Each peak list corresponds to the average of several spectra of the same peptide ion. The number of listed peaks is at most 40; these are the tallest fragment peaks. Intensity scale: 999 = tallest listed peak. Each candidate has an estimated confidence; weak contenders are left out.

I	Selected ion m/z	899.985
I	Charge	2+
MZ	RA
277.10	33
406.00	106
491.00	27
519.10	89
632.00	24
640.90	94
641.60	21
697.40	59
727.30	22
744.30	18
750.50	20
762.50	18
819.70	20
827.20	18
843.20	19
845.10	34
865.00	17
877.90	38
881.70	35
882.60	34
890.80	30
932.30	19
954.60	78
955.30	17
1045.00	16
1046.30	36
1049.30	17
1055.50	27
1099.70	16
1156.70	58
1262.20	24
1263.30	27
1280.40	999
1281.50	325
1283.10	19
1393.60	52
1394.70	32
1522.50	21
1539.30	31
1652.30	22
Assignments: 954.60 (y8+), 1055.50 (y9+ +T), 1280.40 (y11+ +PQ), 640.90 (y11++), 1393.60 (y12+ +I), 697.40 (y12++), 277.10 (b2+ +LY), 406.00 (b3+ +E), 519.10 (b4+ +I), 744.30 (b6+ +PQ), 845.10 (b7+ +T), 1049.30 (b9+ +GF), 727.30 (b6-NH3+), 827.20 (b7-H2O+), 491.00 (a4+), 890.80 (p-H2O++), 1281.50 (y11+ iso1), 1394.70 (y12+ iso1)
Candidates: {"LYEIPQTGFYDLVLK": "99%"}
Elemental formula: C87H131N17O24
Theoretical neutral mass: 1797.9553 Da
From protein: Tuberous sclerosis 1 protein homolog (tsc1, Q09778)
Protein positions: 222-236
Protein's organism: Schizosaccharomyces pombe
Order not shown by the fragments: L1-Y2, P5-Q6, G8-F9, Y10-K15

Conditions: Organism(s): Schizosaccharomyces pombe. Fragmentation technique: CID. Expect fragment mass errors of up to 0.5 m/z.